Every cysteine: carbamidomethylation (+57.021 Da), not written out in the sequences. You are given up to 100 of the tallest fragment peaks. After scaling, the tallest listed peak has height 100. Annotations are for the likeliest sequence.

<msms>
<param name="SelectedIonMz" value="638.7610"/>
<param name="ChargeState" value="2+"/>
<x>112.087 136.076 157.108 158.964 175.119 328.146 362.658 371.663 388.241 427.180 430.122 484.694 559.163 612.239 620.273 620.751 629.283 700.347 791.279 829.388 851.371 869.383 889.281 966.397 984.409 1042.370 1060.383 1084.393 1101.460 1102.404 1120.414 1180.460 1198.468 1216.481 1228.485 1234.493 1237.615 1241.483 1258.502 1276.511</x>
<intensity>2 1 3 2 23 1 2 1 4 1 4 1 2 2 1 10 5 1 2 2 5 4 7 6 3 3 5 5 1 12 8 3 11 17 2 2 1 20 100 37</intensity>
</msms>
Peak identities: 1276.511 (parent), 175.119 (y1), 1102.404 (b10), 889.281 (b8), 966.397 (y9-H2O), 1084.393 (b10-H2O), 430.122 (b3), 388.241 (y3), 984.409 (y9), 157.108 (y1-H2O), 559.163 (b4), 112.087 (Imm-R-NH3), 829.388 (y8-H2O), 136.076 (Imm-Y), 700.347 (y7-H2O)
Candidate peptides:
1. YEDESGADGRR plus a sodium ion in place of a proton (+21.982 Da), site not determined [probable, 90%]
Protein's organism: Candidatus Nitrosocaldus; Neutral mass: 1275.507 Da

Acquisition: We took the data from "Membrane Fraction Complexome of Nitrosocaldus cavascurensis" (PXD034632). Species: Candidatus Nitrosocaldus cavascurensis. Proteolysis was carried out with trypsin. Tandem mass spectra were obtained on Q Exactive HF. The software merged each recognised isotope cluster into one peak at charge 1.